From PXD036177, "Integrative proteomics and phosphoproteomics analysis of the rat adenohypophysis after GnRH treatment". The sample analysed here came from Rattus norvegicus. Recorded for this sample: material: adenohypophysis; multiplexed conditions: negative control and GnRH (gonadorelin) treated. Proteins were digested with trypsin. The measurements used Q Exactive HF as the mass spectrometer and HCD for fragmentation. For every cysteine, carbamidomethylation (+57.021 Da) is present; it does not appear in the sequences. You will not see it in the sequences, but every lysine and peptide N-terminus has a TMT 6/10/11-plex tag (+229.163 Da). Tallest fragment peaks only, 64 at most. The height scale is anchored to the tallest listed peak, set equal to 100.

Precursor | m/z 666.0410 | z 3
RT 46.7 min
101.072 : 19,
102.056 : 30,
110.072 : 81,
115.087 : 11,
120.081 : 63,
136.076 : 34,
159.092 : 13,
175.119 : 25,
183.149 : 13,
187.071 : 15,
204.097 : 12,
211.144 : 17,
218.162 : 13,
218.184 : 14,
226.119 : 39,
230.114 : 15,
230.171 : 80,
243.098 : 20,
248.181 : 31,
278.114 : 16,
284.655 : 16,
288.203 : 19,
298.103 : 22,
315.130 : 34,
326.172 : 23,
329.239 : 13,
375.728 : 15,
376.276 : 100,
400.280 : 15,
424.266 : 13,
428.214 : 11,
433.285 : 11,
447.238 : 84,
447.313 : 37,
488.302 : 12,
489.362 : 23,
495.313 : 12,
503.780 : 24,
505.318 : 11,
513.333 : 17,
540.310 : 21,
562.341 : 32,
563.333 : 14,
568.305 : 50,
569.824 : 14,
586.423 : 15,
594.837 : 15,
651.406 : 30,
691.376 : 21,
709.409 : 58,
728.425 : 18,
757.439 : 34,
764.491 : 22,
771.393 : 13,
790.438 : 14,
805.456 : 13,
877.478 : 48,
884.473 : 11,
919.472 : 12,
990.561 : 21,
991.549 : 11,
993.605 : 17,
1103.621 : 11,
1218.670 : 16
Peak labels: imm H at 110.072, y1 at 175.119, cleaved tag at 230.171, b4++ at 284.655, int. PLD at 326.172, b7++ at 447.238, b8++ at 503.780, a4 at 540.310, b4 at 568.305, b10-H2O++ at 594.837, y7 at 691.376, y8 at 790.438, y9 at 877.478, y10 at 990.561, y12 at 1218.670
ID: GGSHPLDLLSVTLASGSR
Confidence in the match: 0.90
Precursor error: +3.0 ppm | Species: Rattus norvegicus